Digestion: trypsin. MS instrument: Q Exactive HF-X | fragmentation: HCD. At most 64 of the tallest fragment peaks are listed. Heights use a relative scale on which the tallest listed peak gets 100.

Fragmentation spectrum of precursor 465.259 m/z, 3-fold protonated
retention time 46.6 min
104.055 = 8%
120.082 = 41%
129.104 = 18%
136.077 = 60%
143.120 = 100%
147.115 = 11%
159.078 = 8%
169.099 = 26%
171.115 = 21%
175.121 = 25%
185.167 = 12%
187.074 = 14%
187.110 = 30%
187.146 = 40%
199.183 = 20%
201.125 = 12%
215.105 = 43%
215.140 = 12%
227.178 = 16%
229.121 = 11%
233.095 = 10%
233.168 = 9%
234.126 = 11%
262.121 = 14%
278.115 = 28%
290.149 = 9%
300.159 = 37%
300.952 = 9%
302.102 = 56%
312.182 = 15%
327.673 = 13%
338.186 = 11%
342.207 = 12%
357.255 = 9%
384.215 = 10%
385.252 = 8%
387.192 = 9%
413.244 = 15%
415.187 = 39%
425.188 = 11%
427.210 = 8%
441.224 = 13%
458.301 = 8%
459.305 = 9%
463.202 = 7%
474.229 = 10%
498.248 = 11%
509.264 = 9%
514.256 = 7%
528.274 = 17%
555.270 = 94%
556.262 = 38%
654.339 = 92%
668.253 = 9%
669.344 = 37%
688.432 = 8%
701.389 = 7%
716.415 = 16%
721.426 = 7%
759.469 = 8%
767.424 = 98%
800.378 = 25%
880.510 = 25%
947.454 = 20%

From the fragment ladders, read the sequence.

Precursor (3+) at m/z 465.259: neutral mass 1392.755 Da.

The y ladder begins at 19.018 (water plus a proton) and is read from the C-terminus:
y1 175.121: +156.103 = R
y2 290.149: +115.028 = perhaps D
y3 427.210: +137.061 = H
y4 498.248: +71.038 = A
y5 555.270: +57.022 = G
y6 654.339: +99.069 = V
y7 767.424: +113.085 = L/I
y8 880.510: +113.086 = L/I
What remains between the final y ion and the whole peptide (MH+)? 513.25 = residues not identified by this step

In the b series, reading runs from the N-terminus and begins at a proton (1.007):
b2 215.105: +214.098 = a gap consistent with D + V
b ion 514.256: +299.151 = a gap consistent with L/I + W

So far the sequence reads [214.098 Da][299.151 Da]LLVGAH[115.028 Da]R, with masses in place of the unread parts. Leu and Ile weigh the same, so both are written L.

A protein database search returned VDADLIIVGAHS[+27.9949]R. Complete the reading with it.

VD weighs 214.095, for the gap of 214.098.
ADL weighs 299.148, for the gap of 299.151.
S[+27.9949] weighs 115.027, for the gap of 115.028.
Calculated mass 1392.736 Da; observed 1392.755 Da.

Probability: 0.90
Fragment annotation: 767.424 is y7, 555.270 is y5, 654.339 is y6, 302.102 is internal DAD, 215.105 is b2, 415.187 is internal DADL, 300.159 is internal ADL, 187.110 is a2, 880.510 is y8, 175.121 is y1, 413.244 is internal ADLI, 327.673 is y6++, 342.207 is internal DLI, 498.248 is y4, 384.215 is y7++, 290.149 is y2, 427.210 is y3, 514.256 is b5